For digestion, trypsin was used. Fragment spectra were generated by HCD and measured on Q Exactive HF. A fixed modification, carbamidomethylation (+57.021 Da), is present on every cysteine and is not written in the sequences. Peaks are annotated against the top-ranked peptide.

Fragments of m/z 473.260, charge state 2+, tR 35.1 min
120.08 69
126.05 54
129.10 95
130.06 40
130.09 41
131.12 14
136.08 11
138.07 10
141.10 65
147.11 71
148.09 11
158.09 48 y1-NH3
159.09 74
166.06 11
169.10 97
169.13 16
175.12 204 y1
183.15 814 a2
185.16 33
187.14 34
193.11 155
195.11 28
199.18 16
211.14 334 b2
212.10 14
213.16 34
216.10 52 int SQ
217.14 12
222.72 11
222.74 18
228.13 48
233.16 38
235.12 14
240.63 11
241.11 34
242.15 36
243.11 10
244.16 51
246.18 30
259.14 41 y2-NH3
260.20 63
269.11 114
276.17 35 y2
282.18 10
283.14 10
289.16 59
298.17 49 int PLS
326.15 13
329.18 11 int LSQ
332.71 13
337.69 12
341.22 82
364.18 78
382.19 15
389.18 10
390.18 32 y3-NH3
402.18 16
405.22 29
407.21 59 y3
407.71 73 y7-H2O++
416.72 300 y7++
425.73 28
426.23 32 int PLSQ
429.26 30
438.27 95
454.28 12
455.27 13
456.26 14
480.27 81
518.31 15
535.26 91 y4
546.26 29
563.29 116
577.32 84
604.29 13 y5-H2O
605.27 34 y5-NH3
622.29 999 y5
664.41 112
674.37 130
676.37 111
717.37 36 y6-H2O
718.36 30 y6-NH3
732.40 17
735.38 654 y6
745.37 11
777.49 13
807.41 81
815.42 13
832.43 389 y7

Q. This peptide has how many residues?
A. It has 8 residues.

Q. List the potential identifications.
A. IPLSQMTR
ID confidence: secure, 99%
Apparently also in the isolation window: APLPLGHIK, 2+, precursor 473.29. Ions: y1 147.11, b2 169.10, y2 260.20, b3 282.18, y4 454.28, y6 664.41, y7 777.49